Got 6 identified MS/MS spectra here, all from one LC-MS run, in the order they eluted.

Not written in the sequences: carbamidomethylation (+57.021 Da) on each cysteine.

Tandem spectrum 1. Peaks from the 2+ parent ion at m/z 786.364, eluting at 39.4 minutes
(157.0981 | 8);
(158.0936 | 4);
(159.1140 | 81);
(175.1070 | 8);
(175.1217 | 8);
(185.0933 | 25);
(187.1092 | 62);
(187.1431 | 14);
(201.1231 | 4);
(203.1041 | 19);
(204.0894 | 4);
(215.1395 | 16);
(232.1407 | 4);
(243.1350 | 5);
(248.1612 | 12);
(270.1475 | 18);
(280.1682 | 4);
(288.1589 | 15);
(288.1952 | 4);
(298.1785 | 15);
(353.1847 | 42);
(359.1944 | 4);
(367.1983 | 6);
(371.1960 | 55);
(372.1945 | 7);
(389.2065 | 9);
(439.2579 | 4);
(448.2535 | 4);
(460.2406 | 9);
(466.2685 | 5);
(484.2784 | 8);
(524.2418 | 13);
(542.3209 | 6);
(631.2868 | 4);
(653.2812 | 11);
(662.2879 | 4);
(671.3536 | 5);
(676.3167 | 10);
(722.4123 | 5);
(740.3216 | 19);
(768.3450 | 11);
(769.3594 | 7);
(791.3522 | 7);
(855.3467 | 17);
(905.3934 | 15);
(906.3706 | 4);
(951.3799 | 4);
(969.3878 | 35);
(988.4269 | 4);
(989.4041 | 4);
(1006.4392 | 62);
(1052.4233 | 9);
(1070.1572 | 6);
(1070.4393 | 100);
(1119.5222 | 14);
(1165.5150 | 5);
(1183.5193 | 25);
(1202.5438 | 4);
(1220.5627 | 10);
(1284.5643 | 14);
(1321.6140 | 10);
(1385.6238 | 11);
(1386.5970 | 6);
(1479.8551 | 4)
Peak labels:
- y2, 248.1612
- y4, 524.2418
- y5, 653.2812
- y6, 740.3216
- y7, 855.3467
- y8, 969.3878
- y9, 1070.4393
- y10, 1183.5193
- y11, 1284.5643
- y12, 1385.6238
- b2, 187.1092
- b3, 288.1589
- b4, 389.2065
- y3-18, 359.1944
- y4-64, 460.2406
- y6-64, 676.3167
- y7-64, 791.3522
- y8-64, 905.3934
- y8-18, 951.3799
- y9-64, 1006.4392
- y9-18, 1052.4233
- y10-64, 1119.5222
- y10-18, 1165.5150
- y12-64, 1321.6140
- b3-18, 270.1475
- b4-18, 371.1960
- b5-18, 484.2784
- a2, 159.1140
- internal-TT-28, 175.1070
- internal-TT-18, 185.0933
- internal-VT, 201.1231
- internal-TT, 203.1041
- internal-TI, 215.1395
First choice: SVTTITNDSEM[+15.9949]ETK - 99%
Modified residues: oxidation on M11 | Elemental formula: C62H106N16O29S | Monoisotopic mass: 1570.7032 Da | Protein's organism: Bombyx mori | Neutral mass: 1570.713 Da

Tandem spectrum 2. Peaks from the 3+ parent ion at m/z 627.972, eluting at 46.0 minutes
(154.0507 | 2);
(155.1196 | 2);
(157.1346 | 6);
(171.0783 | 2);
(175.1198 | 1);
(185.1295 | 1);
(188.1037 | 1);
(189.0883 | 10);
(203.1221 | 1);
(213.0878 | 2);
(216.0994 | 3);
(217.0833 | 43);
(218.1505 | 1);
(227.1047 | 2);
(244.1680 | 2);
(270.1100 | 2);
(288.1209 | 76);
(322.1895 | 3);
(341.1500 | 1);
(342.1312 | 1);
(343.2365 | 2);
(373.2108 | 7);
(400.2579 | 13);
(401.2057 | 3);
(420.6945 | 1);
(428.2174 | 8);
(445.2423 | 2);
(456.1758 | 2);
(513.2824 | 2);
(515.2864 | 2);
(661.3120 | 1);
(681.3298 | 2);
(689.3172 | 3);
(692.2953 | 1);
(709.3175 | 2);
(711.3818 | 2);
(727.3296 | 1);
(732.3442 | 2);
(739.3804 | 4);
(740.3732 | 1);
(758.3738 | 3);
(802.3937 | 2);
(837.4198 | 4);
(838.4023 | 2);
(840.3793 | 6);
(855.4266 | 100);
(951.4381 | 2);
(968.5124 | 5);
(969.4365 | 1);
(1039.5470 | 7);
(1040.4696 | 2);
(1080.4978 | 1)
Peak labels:
- y2, 244.1680
- y4, 445.2423
- y6, 689.3172
- y7, 802.3937
- b4, 513.2824
- b6, 739.3804
- b8, 951.4381
- b9, 1080.4978
- y4-17, 428.2174
- a6, 711.3818
First choice: IRNEPEPDEIEDSNPK - 90%
Modified residues: none | Elemental formula: C78H124N22O32 | Monoisotopic mass: 1880.8752 Da | Protein's organism: Bombyx mori | Neutral mass: 1880.894 Da
Probably mixed in: SEAIPENDGPVK (2+), giving b2 217.0833, b3 288.1209, y3 343.2365, y4 400.2579, b4 401.2057, y5 515.2864, y7 758.3738, y8 855.4266, y9 968.5124, y10 1039.5470

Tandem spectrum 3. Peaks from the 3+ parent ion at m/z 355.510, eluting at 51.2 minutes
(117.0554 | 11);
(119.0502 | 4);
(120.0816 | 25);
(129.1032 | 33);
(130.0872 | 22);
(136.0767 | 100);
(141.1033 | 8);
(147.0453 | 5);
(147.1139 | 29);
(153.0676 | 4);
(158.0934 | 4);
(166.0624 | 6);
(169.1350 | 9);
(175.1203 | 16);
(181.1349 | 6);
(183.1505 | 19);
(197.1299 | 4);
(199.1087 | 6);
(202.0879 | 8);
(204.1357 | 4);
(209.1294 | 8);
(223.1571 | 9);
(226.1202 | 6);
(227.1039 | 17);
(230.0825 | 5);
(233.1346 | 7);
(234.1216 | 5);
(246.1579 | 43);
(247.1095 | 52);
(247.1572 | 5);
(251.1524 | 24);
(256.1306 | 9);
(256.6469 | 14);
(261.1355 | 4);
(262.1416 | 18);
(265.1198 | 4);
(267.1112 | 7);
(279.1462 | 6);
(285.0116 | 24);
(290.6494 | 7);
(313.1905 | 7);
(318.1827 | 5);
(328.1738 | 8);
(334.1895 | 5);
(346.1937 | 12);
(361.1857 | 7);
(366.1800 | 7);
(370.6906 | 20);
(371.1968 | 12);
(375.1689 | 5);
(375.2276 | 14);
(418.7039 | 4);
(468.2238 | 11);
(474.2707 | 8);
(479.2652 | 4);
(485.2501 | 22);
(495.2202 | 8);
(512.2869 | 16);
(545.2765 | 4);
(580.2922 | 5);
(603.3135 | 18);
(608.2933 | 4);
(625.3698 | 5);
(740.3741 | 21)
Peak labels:
- y1, 147.1139
- y2, 262.1416
- y3, 375.2276
- y4, 512.2869
- y4(2+), 256.6469
- y5, 625.3698
- y5(2+), 313.1905
- y5(3+), 209.1294
- y1-18, 129.1032
- y1-17, 130.0872
- a2, 265.1198
- internal-HLD, 366.1800
- internal-LHLD, 479.2652
- Imm-Y, 136.0767
First choice: EYM[+15.9949]LHLDK - 99%
Modified residues: oxidation on M3 | Elemental formula: C47H73N11O15S | Monoisotopic mass: 1063.5008 Da | Protein's organism: Bombyx mori | Neutral mass: 1063.508 Da
Probably mixed in: IPIHELDAR (3+), giving y1 175.1203, y2 246.1579, y3 361.1857, y4 474.2707, y5 603.3135, y6 740.3741

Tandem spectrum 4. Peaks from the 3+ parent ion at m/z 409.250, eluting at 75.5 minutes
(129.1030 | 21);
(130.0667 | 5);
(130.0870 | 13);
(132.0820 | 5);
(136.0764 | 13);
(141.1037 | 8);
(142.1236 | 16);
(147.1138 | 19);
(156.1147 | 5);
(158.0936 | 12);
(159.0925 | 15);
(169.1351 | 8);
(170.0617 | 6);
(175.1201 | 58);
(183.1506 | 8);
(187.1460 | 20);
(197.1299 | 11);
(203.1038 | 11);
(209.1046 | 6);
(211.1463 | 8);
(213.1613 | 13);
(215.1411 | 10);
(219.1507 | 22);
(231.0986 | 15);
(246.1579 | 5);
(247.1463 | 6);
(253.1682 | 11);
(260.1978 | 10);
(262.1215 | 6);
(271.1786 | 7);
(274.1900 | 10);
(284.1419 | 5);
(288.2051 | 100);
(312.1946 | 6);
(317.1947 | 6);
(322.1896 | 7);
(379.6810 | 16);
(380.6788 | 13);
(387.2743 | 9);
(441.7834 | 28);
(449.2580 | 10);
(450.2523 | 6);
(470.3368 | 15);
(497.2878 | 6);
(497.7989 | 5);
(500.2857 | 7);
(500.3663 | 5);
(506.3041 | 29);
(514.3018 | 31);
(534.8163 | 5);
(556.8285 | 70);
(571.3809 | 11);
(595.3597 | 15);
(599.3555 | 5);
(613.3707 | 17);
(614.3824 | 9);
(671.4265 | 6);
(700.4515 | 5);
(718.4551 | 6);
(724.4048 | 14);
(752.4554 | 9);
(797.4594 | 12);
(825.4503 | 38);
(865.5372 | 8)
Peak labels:
- y1, 175.1201
- y2, 288.2051
- y4, 514.3018
- y7(2+), 441.7834
- y8(2+), 506.3041
- y9(2+), 556.8285
- b2, 215.1411
- b5, 613.3707
- y1-17, 158.0936
- y2-17, 271.1786
- y7-17, 865.5372
- b2-18, 197.1299
- b5-18, 595.3597
- a2, 187.1460
- internal-TE-28, 203.1038
- internal-TE, 231.0986
- internal-TELR, 500.2857
First choice: ITELRVPEIR - 99%
Modified residues: none | Elemental formula: C54H96N16O16 | Monoisotopic mass: 1224.7190 Da | Neutral mass: 1224.728 Da

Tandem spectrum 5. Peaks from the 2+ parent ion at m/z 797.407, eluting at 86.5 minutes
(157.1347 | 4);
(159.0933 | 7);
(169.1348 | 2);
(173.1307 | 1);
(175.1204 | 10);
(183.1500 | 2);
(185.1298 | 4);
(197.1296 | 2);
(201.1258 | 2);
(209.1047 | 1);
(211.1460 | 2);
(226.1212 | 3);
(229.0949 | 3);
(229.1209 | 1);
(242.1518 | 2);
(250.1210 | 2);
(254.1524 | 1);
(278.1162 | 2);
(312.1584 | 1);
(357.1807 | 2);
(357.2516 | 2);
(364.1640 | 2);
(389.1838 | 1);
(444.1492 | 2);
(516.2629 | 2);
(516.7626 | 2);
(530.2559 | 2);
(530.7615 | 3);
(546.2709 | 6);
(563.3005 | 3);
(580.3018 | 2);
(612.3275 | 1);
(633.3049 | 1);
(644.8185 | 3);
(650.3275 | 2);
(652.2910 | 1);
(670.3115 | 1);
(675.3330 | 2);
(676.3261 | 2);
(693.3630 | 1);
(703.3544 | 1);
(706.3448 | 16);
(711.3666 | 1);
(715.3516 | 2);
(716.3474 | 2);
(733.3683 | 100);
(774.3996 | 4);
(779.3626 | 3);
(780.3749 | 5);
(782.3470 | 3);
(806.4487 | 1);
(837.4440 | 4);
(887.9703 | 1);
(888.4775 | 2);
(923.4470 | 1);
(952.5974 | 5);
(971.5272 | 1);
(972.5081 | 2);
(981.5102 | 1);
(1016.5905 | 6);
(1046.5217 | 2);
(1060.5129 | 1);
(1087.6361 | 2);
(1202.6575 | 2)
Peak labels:
- y6, 693.3630
- y7, 806.4487
- y9, 1016.5905
- y10, 1087.6361
- y11, 1202.6575
- b3, 229.0949
- y9-64, 952.5974
First choice: GGNYDAPIIQM[+15.9949]LGTK - 90%
Modified residues: oxidation on M11 | Elemental formula: C69H112N18O23S | Monoisotopic mass: 1592.7868 Da | Protein's organism: Bombyx mori | Neutral mass: 1592.799 Da

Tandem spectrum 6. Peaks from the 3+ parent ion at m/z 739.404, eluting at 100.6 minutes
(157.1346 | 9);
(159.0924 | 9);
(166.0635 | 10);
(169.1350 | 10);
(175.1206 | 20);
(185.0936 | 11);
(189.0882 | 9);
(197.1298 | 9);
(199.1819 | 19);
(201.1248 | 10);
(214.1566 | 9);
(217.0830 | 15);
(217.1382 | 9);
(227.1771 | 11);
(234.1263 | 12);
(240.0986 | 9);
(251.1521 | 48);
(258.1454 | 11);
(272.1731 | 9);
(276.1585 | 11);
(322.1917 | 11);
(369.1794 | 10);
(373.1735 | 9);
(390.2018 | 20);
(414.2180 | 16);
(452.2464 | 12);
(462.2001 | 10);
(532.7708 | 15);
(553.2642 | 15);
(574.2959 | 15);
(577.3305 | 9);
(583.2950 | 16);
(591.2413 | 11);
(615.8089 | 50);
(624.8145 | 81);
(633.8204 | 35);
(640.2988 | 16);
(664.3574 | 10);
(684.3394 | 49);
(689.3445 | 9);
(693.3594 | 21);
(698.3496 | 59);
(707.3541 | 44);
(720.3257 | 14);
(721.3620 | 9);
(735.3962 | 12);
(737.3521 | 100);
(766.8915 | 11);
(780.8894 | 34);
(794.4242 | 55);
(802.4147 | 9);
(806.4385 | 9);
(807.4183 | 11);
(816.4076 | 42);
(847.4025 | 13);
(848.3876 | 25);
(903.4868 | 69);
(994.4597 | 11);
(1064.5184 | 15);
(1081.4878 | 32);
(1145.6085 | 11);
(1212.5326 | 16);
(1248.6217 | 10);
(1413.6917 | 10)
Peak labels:
- y1, 175.1206
- y2, 272.1731
- y5, 577.3305
- y6, 664.3574
- y7, 735.3962
- y8, 806.4385
- y9, 903.4868
- y9(2+), 452.2464
- y11, 1145.6085
- b2, 227.1771
- a2, 199.1819
First choice: LLSACGASVLVELPAASPAHPR - 90%
Modified residues: only the fixed ones | Elemental formula: C97H162N28O29S | Monoisotopic mass: 2215.1783 Da | Protein's organism: Bombyx mori | Neutral mass: 2215.190 Da
Probably mixed in: LHYIGHSQGATTFFALMSEQPSYNEK (4+), giving b2 251.1521, y2 276.1585, y3 390.2018, b3 414.2180, y4 553.2642, y5 640.2988, y6 737.3521, y8 994.4597, y9 1081.4878, y10 1212.5326

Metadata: The specimen is from Bombyx mori. Digestion was done with trypsin. MS/MS on Orbitrap Exploris 480, fragmentation by HCD.